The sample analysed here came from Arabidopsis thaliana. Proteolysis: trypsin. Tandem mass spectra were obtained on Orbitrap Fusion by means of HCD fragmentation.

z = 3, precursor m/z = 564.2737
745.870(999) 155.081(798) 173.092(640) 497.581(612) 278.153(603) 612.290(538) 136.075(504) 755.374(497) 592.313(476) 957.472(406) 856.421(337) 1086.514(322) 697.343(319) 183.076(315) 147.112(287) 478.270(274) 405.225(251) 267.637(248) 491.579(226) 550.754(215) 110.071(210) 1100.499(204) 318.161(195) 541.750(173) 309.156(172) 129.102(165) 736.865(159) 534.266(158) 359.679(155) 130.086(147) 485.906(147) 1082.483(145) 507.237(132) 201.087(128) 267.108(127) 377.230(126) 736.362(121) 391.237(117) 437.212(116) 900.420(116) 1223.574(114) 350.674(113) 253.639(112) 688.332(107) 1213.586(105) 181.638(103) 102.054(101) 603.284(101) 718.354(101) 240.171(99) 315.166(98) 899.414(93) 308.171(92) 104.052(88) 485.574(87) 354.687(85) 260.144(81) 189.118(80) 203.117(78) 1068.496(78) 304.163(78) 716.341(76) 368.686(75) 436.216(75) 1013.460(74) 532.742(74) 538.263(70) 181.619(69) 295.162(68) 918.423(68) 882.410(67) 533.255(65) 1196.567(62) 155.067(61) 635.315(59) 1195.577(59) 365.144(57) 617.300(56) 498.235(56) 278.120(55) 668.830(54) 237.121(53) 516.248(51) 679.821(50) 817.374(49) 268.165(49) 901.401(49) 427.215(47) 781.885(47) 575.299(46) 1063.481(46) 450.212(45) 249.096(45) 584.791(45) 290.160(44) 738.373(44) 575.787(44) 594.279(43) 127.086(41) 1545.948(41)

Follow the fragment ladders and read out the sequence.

The precursor ion at m/z 564.2737 carries charge 3+, so its neutral mass is 1689.799 Da.

Reading the y ions from the C-terminus, with water plus a proton (19.018) as the start:
y1 147.112: +128.094 = K
y2 278.153: +131.041 = M
y3 391.237: +113.084 = L/I
y4 478.270: +87.033 = S
y5 592.313: +114.043 = N
y6 755.374: +163.061 = Y
y7 856.421: +101.047 = T
y8 957.472: +101.051 = T
y9 1086.514: +129.042 = E
y10 1223.574: +137.060 = H
From the last y ion up to MH+: 467.23 = unidentified residues

The steps fix [467.23 Da]HETTYNSLMK, where a mass stands for residues that they leave open. Leu and Ile weigh the same, so both are written L.

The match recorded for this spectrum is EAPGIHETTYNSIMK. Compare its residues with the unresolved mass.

EAPGI accounts for the 467.23 gap (calc. 467.238).
Whole peptide: calculated 1689.803 Da, measured 1689.799.

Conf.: confident, 99%
Annotated peaks: 147.112 y1, 278.153 y2, 391.237 y3, 478.270 y4, 592.313 y5, 755.374 y6, 856.421 y7, 957.472 y8, 1086.514 y9, 1223.574 y10, 612.290 y10^2, 668.830 y11^2, 697.343 y12^2, 745.870 y13^2, 497.581 y13^3, 201.087 b2, 129.102 y1-H2O, 130.086 y1-NH3, 260.144 y2-H2O, 1068.496 y9-H2O, 603.284 y10-H2O^2, 688.332 y12-H2O^2, 736.865 y13-H2O^2, 183.076 b2-H2O, 716.341 b7-H2O, 918.423 b9-H2O, 102.054 a1, 173.092 a2, 127.086 internal-PG-CO, 155.081 internal-PG, 267.108 internal-HE, 268.165 internal-PGI, 308.171 internal-GIH, 315.166 internal-NSI, 365.144 internal-YNS, 405.225 internal-PGIH, 437.212 internal-GIHE, 534.266 internal-PGIHE, 635.315 internal-PGIHET, 104.052 Imm-M, 110.071 Imm-H, 136.075 Imm-Y